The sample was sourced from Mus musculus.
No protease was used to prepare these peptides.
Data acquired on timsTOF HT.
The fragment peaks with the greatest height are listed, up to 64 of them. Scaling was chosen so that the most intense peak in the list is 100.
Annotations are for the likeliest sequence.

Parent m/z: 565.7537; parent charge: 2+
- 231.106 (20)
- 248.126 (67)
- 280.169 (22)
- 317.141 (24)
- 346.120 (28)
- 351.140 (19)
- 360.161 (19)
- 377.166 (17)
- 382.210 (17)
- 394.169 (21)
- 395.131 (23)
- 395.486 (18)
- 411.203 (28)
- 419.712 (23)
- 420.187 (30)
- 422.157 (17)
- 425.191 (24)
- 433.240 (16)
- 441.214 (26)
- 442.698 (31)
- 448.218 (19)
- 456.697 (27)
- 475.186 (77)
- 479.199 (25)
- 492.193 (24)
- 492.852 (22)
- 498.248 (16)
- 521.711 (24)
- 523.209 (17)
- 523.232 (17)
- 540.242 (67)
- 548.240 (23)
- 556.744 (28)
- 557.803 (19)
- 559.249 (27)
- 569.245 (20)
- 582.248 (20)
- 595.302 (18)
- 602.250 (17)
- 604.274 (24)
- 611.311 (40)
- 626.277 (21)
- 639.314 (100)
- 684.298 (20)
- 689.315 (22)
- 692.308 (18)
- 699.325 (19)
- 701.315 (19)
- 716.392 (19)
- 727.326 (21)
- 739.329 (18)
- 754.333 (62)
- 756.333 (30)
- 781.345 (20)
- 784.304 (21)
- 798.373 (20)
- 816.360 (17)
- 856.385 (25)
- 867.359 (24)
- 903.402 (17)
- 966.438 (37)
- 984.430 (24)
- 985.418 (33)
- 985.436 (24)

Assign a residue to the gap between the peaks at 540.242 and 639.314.
gap=99.072; residue=valine (V); residue mass=99.068

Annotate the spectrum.
  248.126 y2
  377.166 y3
  382.210 internal GPQV
  394.169 b4-H2O
  492.193 y4
  523.209 b5-NH3
  540.242 b5
  556.744 precursor-H2O^2
  611.311 a6
  639.314 b6
  701.315 y6-H2O
  754.333 b7
  798.373 y7-H2O
  816.360 y7
  856.385 y8-NH3
  984.430 b9
  985.436 b9+i

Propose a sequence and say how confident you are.
1. EQGPQVDETQ [confident, 99%]

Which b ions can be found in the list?
b5, b6, b7 and b9.

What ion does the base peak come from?
The peak at m/z 639.314 is assigned to b6, which represents the first 6 residues (EQGPQV), charge 1+.